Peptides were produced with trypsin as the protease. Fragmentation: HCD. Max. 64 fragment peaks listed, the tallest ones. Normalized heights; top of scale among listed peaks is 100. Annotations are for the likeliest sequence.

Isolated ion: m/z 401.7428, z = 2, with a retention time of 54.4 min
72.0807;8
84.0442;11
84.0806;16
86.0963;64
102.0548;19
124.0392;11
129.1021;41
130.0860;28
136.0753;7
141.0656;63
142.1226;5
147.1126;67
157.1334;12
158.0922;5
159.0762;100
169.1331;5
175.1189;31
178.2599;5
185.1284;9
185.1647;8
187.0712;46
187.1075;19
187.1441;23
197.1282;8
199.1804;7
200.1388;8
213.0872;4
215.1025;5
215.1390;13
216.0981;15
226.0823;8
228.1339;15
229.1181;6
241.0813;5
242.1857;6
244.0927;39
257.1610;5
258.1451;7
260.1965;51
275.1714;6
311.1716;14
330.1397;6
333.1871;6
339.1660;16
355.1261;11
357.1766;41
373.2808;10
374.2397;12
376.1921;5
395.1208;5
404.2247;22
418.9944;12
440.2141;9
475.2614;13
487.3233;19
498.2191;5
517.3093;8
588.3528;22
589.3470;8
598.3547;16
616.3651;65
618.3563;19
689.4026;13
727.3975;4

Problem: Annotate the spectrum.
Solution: 175.1189: y_1 +R; 333.1871: y_3 +AS; 404.2247: y_4 +A; 517.3093: y_5 +L; 618.3563: y_6 +T; 185.1284: b_2 +LA; 158.0922: y_1-NH3; 157.1334: a_2; 86.0963: L/I immonium

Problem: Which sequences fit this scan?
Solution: LATLAASR (high, 99%)

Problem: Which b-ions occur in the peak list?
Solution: b2.

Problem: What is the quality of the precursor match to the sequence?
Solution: Calculated m/z: 401.7427; error: +0.2 ppm.

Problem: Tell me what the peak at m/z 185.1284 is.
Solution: m/z 185.1284 = b_2; the first 2 residues (LA), charge 1+.